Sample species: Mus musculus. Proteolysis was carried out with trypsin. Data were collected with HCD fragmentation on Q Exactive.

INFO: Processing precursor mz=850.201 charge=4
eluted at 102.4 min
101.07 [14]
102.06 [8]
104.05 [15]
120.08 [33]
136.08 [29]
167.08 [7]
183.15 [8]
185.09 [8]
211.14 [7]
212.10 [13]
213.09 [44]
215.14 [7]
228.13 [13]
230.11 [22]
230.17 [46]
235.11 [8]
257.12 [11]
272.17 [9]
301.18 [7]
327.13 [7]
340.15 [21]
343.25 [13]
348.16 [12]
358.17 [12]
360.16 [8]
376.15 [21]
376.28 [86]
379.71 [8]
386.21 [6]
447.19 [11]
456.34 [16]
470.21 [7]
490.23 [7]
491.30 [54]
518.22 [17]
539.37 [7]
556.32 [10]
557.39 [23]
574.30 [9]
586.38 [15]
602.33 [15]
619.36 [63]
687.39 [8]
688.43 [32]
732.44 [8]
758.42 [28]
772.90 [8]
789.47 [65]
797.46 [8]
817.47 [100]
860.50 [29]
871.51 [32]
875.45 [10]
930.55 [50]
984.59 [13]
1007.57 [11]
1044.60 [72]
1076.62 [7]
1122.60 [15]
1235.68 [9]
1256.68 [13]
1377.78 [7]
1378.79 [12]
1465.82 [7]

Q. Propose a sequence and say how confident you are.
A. [+229.1629]-LLTMEINPDYAAITQQMLDFAGLQDK[+229.1629], 0.99

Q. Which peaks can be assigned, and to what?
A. [(101.07, "Q immonium"), (102.06, "E immonium"), (104.05, "M immonium"), (120.08, "F immonium"), (136.08, "Y immonium"), (185.09, "internal-PD-CO"), (212.10, "internal-NP"), (213.09, "internal-PD"), (215.14, "internal-LT"), (228.13, "internal-IN"), (230.11, "internal-TQ"), (230.17, "tag ion"), (235.11, "internal-YA"), (257.12, "internal-QQ"), (301.18, "y3-H2O(2+)"), (327.13, "internal-NPD"), (343.25, "b1"), (358.17, "internal-TQQ"), (360.16, "internal-MLD"), (376.15, "internal-PDY"), (376.28, "y1"), (447.19, "internal-PDYA"), (456.34, "b2"), (491.30, "y2"), (518.22, "internal-PDYAA"), (539.37, "b3-H2O"), (557.39, "b3"), (602.33, "y3-NH3"), (619.36, "y3"), (688.43, "b4"), (732.44, "y4"), (789.47, "y5"), (817.47, "b5"), (860.50, "y6"), (930.55, "b6"), (1007.57, "y7"), (1044.60, "b7"), (1122.60, "y8"), (1235.68, "y9"), (1256.68, "b9")]

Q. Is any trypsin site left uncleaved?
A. No site was missed.

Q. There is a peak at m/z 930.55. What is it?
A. m/z 930.55 is due to b6, that is, the first 6 residues (LLTMEI), charge 1+.

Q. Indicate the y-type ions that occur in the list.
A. y1, y2, y3, y4, y5, y6, y7, y8 and y9.